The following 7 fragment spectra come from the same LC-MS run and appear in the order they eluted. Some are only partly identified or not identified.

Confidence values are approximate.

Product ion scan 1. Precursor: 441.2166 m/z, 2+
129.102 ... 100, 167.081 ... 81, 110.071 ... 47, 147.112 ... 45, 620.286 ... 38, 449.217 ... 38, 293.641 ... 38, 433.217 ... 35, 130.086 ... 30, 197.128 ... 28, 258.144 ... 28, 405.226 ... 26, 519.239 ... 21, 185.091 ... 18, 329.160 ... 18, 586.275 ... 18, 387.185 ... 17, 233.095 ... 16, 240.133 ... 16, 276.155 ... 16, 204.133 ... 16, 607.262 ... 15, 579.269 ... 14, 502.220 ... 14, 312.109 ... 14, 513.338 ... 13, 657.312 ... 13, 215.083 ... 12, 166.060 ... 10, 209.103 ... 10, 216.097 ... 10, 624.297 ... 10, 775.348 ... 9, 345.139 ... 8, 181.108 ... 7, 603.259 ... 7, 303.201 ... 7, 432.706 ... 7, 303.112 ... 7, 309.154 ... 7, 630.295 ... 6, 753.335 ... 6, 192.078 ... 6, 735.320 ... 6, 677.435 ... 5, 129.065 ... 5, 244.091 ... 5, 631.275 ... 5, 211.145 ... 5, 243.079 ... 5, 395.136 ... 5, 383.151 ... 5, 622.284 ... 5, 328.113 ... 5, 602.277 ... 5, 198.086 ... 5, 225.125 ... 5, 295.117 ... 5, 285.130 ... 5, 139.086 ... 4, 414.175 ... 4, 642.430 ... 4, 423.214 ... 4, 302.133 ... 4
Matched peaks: 129.102 -> y1-H2O; 110.071 -> imm H; 147.112 -> y1; 449.217 -> y3; 293.641 -> y4++; 433.217 -> b4; 130.086 -> y1-NH3; 197.128 -> a2; 258.144 -> y2-NH3; 405.226 -> a4; 329.160 -> y5++; 586.275 -> y4; 607.262 -> b5; 579.269 -> a5; 657.312 -> y5; 432.706 -> p-NH3++; 735.320 -> b6; 383.151 -> int AHC[+71.0371]; 225.125 -> b2; 285.130 -> y4-NH3++
Potential peptides:
1) [-18.0106]-ELAHC[+71.0371]QK [40%]

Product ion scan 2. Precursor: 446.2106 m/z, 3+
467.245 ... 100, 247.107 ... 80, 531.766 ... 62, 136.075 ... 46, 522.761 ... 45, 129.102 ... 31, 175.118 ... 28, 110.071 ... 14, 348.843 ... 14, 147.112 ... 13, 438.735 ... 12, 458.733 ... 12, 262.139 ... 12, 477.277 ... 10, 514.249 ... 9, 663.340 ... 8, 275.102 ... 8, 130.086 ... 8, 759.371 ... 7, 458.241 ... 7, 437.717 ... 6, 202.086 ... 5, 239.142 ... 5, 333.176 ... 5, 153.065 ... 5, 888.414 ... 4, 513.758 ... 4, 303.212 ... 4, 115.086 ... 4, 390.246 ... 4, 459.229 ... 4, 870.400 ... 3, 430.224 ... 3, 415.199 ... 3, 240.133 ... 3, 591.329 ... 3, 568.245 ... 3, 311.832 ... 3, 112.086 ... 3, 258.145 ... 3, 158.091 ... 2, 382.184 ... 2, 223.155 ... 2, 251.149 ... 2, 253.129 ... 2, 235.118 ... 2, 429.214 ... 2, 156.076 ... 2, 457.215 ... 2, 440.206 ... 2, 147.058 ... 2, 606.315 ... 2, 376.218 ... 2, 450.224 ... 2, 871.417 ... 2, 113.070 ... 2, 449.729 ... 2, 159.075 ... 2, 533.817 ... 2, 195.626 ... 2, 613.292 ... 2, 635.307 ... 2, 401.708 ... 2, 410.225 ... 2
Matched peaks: no assignments
Potential peptides: unknown

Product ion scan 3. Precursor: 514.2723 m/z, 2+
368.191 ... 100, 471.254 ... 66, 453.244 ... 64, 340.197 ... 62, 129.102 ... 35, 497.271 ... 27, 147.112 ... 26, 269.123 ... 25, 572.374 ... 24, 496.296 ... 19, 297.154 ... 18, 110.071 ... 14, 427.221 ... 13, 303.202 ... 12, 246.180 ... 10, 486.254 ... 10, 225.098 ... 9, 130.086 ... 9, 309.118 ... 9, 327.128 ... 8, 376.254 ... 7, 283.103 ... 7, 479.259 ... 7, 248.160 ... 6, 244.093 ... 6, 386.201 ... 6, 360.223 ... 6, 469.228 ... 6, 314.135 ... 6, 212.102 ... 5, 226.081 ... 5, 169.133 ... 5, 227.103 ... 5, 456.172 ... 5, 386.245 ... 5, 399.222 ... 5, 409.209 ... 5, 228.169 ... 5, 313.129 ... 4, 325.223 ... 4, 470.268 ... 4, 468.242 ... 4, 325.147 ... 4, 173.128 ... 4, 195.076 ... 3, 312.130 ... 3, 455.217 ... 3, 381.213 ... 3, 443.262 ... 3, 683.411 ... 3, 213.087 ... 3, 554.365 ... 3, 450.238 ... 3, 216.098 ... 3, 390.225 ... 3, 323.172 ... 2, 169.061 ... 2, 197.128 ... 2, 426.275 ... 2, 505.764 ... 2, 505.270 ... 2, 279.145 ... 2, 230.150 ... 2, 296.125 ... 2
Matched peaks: 129.102 -> y1-H2O; 147.112 -> y1; 572.374 -> y5; 130.086 -> y1-NH3; 309.118 -> b3-H2O; 327.128 -> b3; 376.254 -> y3; 248.160 -> y2; 456.172 -> b4; 195.076 -> b2-H2O; 683.411 -> y6-H2O; 213.087 -> b2; 554.365 -> y5-H2O; 505.764 -> p-NH3++; 505.270 -> p-H2O++; 230.150 -> y2-H2O
Potential peptides:
1) (pyro)-ETNEPVKTK [65%]

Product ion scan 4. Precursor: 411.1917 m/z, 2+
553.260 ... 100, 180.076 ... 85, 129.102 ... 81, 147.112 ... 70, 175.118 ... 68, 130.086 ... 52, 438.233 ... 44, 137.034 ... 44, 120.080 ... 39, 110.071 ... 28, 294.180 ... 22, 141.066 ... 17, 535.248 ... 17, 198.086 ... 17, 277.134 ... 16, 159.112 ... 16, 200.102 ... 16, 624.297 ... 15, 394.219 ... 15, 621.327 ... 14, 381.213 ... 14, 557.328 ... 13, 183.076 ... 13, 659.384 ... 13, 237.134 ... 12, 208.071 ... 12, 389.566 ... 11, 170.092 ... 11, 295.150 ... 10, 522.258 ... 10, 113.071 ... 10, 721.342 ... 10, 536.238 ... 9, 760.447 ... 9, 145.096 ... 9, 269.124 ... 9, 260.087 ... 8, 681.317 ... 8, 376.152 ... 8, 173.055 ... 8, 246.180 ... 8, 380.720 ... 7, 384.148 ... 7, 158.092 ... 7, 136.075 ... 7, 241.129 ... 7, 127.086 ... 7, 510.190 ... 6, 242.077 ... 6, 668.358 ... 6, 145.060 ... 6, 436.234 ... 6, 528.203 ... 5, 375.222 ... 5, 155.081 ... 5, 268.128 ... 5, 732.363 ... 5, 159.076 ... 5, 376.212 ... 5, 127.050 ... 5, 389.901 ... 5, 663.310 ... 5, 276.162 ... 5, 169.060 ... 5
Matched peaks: 129.102 -> y1-H2O; 147.112 -> y1; 130.086 -> y1-NH3; 438.233 -> y4; 120.080 -> imm F; 294.180 -> y2; 141.066 -> b2-H2O; 535.248 -> y5; 198.086 -> b3-H2O; 381.213 -> y3; 269.124 -> b4-H2O; 384.148 -> b5; 510.190 -> b7-H2O; 242.077 -> int N(-nh3)GS; 528.203 -> b7; 268.128 -> y5++; 159.076 -> b2; 663.310 -> y7
Potential peptides:
1) GTGAN(-nh3)GSFK [75%]

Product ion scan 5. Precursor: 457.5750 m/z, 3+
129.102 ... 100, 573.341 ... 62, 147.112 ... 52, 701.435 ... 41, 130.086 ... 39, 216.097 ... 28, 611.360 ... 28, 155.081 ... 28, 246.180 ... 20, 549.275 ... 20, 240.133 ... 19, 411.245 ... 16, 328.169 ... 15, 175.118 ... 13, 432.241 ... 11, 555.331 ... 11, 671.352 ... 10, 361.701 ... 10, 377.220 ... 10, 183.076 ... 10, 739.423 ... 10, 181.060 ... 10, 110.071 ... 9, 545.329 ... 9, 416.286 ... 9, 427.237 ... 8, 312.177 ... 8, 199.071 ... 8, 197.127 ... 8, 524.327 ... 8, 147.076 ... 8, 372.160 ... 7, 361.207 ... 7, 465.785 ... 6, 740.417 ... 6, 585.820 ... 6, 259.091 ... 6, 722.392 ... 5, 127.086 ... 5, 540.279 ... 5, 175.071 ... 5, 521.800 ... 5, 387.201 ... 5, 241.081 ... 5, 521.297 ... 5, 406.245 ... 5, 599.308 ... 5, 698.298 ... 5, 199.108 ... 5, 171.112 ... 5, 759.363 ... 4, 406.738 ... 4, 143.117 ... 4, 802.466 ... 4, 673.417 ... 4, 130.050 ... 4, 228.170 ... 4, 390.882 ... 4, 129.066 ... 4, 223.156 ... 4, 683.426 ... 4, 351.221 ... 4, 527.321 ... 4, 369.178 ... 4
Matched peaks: 129.102 -> y1-H2O; 147.112 -> y1; 130.086 -> y1-NH3; 246.180 -> y2; 183.076 -> b2-H2O; 545.329 -> y5; 416.286 -> y4; 465.785 -> y8++; 585.820 -> y10++; 521.800 -> y9++ M+1; 521.297 -> y9++; 698.298 -> b6; 802.466 -> y7; 673.417 -> y6; 228.170 -> y2-H2O; 390.882 -> y10+++; 527.321 -> y5-H2O; 369.178 -> int EE(-h2o)K
Potential peptides:
1) EAEE(-h2o)KEKEGIVK [80%]
2) EAE(-h2o)EKEKEGIVK [10%]
These differ only in where the modification sits.

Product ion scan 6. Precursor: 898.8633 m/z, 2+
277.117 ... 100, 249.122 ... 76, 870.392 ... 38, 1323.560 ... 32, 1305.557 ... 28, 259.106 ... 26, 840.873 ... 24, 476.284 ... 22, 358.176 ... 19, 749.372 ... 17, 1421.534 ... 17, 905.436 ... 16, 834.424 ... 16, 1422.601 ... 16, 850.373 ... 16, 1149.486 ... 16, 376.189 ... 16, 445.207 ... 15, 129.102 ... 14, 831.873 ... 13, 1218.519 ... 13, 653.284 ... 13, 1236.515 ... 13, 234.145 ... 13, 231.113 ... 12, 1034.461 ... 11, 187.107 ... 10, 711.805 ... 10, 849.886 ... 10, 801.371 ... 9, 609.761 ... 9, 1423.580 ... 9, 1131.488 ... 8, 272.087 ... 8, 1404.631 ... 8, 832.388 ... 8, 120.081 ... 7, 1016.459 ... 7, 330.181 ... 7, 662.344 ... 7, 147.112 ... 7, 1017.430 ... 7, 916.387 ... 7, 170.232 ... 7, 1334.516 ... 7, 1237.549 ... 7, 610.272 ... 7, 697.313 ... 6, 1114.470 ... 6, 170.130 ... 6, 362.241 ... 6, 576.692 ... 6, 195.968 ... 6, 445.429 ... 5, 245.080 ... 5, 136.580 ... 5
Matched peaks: 277.117 -> b2; 249.122 -> a2; 1323.560 -> y13-H3PO4; 259.106 -> b2-H2O; 476.284 -> y4; 358.176 -> b3-H2O; 749.372 -> y7; 1421.534 -> y13; 905.436 -> y9-H3PO4; 1149.486 -> y11-H3PO4; 376.189 -> b3; 445.207 -> b4-H2O; 129.102 -> y1-H2O; 1236.515 -> y12-H3PO4; 234.145 -> y2; 1034.461 -> y10-H3PO4; 187.107 -> int VS; 849.886 -> p-H3PO4++; 120.081 -> imm F; 662.344 -> y6; 147.112 -> y1; 916.387 -> y8; 1334.516 -> y12; 362.241 -> y3
Potential peptides:
1) EFVSSDESS(ph)SGENKSK [80%]
2) EFVSSDES(ph)SSGENKSK [10%]
3) EFVSSDESSS(ph)GENKSK [5%]
These differ only in where the modification sits.

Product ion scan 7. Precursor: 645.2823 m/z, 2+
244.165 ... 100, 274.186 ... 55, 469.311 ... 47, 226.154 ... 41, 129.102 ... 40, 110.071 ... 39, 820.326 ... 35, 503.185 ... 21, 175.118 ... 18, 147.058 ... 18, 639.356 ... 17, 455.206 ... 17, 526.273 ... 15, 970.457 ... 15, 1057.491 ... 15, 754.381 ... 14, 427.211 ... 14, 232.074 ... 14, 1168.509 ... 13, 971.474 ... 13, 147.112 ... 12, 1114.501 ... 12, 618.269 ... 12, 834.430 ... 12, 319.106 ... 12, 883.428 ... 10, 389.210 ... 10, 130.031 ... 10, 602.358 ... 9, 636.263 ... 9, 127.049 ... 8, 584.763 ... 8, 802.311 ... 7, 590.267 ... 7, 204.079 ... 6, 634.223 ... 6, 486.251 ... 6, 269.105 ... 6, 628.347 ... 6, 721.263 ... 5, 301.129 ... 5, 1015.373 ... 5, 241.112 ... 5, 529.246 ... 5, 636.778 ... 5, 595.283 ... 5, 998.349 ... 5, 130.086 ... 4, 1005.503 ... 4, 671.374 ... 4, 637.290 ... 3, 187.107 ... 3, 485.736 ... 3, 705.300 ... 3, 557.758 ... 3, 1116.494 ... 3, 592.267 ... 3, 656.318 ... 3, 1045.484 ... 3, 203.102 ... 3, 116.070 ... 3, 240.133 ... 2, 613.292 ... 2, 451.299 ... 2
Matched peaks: 274.186 -> y2; 110.071 -> imm H; 175.118 -> y1; 147.058 -> a1; 639.356 -> y5; 526.273 -> y4; 970.457 -> y8; 1057.491 -> y9; 754.381 -> y6; 232.074 -> b2; 1114.501 -> y10; 319.106 -> b3; 883.428 -> y7; 389.210 -> y3; 636.263 -> p-NH3++; 204.079 -> a2; 1015.373 -> b9; 529.246 -> y9++; 485.736 -> y8++; 557.758 -> y10++
Potential peptides:
1) C[+71.0371]GSSEDLHDVR selected as M+1 [90%]

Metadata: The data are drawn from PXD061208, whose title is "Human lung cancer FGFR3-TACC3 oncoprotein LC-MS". Sample organism: Homo sapiens. RIPA lysis, anti-FLAG M2 bead immunoprecipitation, FASP trypsin digestion; nanoLC (C18, 60 min gradient) on Orbitrap Exploris 480 with FAIMS (-40/-60 V), DDA HCD, label-free. Recorded for this sample: strain: A549; material: cell lysate immunoprecipitate; genotype: FGFR3 overexpression; extract: anti-FLAG immunoprecipitation. Proteins were cut into peptides with trypsin. How were the spectra acquired? On Orbitrap Exploris 480, using HCD.